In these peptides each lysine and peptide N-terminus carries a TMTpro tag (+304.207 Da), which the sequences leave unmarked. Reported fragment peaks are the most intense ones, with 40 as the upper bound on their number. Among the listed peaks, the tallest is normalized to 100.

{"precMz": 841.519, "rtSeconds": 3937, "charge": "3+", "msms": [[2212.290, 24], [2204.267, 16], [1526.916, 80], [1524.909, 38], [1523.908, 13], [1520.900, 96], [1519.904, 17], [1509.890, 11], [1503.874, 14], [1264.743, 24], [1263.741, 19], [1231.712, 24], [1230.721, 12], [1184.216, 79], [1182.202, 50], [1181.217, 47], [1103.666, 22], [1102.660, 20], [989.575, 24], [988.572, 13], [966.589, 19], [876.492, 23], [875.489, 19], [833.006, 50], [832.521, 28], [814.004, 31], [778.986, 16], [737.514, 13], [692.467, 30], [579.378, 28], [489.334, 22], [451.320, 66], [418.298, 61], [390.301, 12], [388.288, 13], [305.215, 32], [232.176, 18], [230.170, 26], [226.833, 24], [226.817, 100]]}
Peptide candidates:
1. KGGDIKDFANLK (fairly high)
Chemical formula: C90[13C]28H196N20[15N]8O30
Cleavages seen: 4 of 11
Neutral mass: 2521.535 Da
Explained peaks:
305.215,cleaved tag
451.320,y_1+
737.514,b_1+
778.986,y_8++
814.004,b_7++
966.589,b_4+

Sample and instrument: Digestion was done with trypsin. Source instrument: Orbitrap Fusion Lumos.